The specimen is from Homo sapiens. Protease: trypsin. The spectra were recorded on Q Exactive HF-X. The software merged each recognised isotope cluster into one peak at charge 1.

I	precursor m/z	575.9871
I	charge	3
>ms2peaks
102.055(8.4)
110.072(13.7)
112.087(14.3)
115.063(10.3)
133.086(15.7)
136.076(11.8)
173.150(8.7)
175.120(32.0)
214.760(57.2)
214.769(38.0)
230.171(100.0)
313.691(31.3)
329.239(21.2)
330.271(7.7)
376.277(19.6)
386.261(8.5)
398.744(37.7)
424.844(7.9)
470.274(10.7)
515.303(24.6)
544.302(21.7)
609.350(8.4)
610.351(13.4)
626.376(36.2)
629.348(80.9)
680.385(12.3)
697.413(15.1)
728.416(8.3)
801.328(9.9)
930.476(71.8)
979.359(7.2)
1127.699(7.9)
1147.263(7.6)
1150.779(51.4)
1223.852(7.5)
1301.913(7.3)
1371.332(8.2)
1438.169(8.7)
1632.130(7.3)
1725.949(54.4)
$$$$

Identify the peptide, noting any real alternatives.
[TMT6plex]-VGENVSDVAPTRPR, very strong, 99%

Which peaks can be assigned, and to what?
102.055 → imm(E)
112.087 → imm(R-NH3)
175.120 → y1
230.171 → cleaved tag
313.691 → y5 2+
329.239 → b1
386.261 → b2
398.744 → y7 2+
515.303 → b3
609.350 → y5-NH3
626.376 → y5
629.348 → b4
680.385 → y6-NH3
697.413 → y6
728.416 → b5
930.476 → b7
1725.949 → precursor

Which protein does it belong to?
Gamma-tubulin complex component 6 (TUBGCP6, Q96RT7), residues 1117 to 1130.

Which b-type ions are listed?
b1, b2, b3, b4, b5 and b7.